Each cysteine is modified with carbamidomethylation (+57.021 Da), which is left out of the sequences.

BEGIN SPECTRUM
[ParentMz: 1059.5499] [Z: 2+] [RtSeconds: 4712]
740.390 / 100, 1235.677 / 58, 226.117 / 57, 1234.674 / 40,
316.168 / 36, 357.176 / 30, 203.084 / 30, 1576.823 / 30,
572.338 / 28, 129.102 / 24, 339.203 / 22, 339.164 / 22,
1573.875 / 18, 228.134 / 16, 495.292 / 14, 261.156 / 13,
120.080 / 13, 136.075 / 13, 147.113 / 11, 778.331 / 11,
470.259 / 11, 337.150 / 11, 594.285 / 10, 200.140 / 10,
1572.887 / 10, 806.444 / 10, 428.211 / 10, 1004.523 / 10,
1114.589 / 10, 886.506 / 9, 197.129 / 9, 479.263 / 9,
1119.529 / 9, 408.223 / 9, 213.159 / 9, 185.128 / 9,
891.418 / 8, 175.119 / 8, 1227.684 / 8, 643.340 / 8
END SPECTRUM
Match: KAFNDSDIIDILSNPTLNK
Assignment confidence: secure
Lower-ranked matches: n/a
Mods: none | Molecular formula: C93H152N24O32 | Theoretical neutral mass: 2117.1004 Da | Explained intensity: 21% | Cleavages seen: 9 of 18 | Organism: Mus musculus
Assignments: y5 at 572.338, y1-H2O at 129.102, y2 at 261.156, immonium F at 120.080, y1 at 147.113, b7 at 778.331, b2 at 200.140, b9 at 1004.523, y10 at 1114.589, y8 at 886.506, b10 at 1119.529, b8 at 891.418, y11 at 1227.684
Apparently also in the isolation window: MALVEPQIPGINIPPNVADK (2+), giving b2 at 203.084, b3 at 316.168, y6 at 643.340, y7 at 740.390, y12 at 1234.674

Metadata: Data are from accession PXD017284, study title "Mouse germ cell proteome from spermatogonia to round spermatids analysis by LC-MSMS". This sample is of Mus musculus origin. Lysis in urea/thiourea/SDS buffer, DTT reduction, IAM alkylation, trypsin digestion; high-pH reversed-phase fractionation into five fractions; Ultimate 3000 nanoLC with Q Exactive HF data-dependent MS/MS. Sample details: material: male germ cells; fraction: fraction 4. Proteolysis: trypsin. How were the spectra acquired? On Q Exactive HF, using HCD.